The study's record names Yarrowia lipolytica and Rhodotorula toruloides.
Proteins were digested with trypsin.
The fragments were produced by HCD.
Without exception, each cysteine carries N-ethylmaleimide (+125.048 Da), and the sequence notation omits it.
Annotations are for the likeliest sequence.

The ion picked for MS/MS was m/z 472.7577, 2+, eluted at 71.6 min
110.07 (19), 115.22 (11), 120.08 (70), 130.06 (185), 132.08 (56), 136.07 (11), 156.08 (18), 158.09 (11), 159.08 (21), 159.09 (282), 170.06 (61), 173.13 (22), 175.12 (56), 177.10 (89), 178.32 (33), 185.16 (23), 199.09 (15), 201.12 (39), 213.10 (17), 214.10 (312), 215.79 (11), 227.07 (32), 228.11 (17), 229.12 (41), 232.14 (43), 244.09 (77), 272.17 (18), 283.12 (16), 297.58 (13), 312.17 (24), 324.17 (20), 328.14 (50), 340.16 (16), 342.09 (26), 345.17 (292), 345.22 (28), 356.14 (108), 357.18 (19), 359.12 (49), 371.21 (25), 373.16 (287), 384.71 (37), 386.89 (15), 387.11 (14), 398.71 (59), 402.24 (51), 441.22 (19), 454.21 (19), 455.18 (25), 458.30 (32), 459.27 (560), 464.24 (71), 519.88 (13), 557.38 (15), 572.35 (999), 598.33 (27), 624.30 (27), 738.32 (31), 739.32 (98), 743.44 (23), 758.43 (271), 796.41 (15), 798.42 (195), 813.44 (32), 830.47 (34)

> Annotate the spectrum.
158.09 y1-NH3, 159.09 imm W, 175.12 y1, 232.14 y2, 345.17 a2, 345.22 y3, 371.21 y7-NH3^2, 373.16 b2, 402.24 y4, 459.27 y5, 464.24 prec-NH3^2, 572.35 y6, 758.43 y7

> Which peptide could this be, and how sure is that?
WWIGGLGR (99%)

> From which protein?
Acyl-coenzyme A oxidase (RHTO0S_11e00430g, A0A061B6E1, Rhodotorula toruloides), residues 194 to 201; it is shared, with other genes numbering 2.

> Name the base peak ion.
Peak at m/z 572.35, assigned y6: the last 6 residues (IGGLGR), charge 1+.

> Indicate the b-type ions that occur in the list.
b2.